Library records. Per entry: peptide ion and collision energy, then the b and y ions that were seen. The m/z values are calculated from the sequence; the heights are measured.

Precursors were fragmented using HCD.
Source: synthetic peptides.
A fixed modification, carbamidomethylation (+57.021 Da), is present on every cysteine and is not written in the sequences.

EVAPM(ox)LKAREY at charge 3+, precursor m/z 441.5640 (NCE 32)
512.268  100 <y8++>
547.787  34 <y9++>
779.441  28 <y6>
666.357  21 <y5>
463.742  20 <y7++>
538.262  20 <y4>
926.476  7 <y7>
506.784  5 <b9++>
390.224  4 <y6++>
467.225  4 <y3>
182.081  3 <y1>
229.118  2 <b2>
333.682  2 <y5++>

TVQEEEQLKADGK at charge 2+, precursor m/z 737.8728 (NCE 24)
637.815  100 <y11++>
204.134  41 <y2>
1271.611  28 <b11>
888.479  23 <y8>
390.198  19 <y4>
518.293  19 <y5>
1274.622  19 <y11>
1146.564  18 <y10>
1017.521  17 <y9>
201.123  15 <b2>
329.182  12 <b3>
631.377  12 <y6>
759.436  11 <y7>
319.161  10 <y3>
1328.633  7 <b12>

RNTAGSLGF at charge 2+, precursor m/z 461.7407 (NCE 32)
166.086  100 <y1>
587.290  74 <b6>
223.108  64 <y2>
757.395  64 <b8>
700.374  45 <b7>
500.258  13 <b5>
443.236  5 <b4>
271.151  4 <b2>
372.199  4 <b3>
222.122  2 <b4++>
294.148  2 <b6++>
336.192  2 <y3>

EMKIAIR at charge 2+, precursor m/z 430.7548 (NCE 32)
359.240  100 <y3>
472.324  99 <y4>
600.419  44 <y5>
175.119  29 <y1>
300.713  18 <y5++>
288.203  12 <y2>
366.233  8 <y6++>
731.460  3 <y6>
261.090  2 <b2>
502.269  2 <b4>

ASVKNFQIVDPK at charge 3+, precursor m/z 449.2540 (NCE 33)
244.166  100 <y2>
147.113  10 <y1>
571.345  10 <y5>
159.076  8 <b2>
458.261  7 <y4>
500.283  6 <b5>
647.351  6 <b6>
775.410  6 <b7>
359.193  4 <y3>
846.472  3 <y7>
960.515  3 <y8>
386.240  2 <b4>
388.208  2 <b7++>
324.179  1 <b6++>
699.404  1 <y6>
888.494  1 <b8>

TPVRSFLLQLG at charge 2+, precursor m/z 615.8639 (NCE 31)
1042.604  100 <b9>
914.546  98 <b8>
801.462  87 <b7>
189.123  64 <y2>
521.806  61 <b9++>
457.777  45 <b8++>
401.235  34 <b7++>
688.378  18 <b6>
317.182  13 <y3>
578.348  11 <b10++>
454.277  8 <b4>
344.692  6 <b6++>
199.108  5 <b2>
430.266  3 <y4>
541.309  3 <b5>
298.176  2 <b3>
933.552  2 <y8>
1032.620  2 <y9>

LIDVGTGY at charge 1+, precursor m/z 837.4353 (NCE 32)
342.202  100 <b3>
227.175  24 <b2>
239.103  17 <y2>
340.150  12 <y3>
397.172  8 <y4>
182.081  7 <y1>
496.240  6 <y5>
441.271  5 <b4>
498.292  4 <b5>
599.340  3 <b6>
656.361  2 <b7>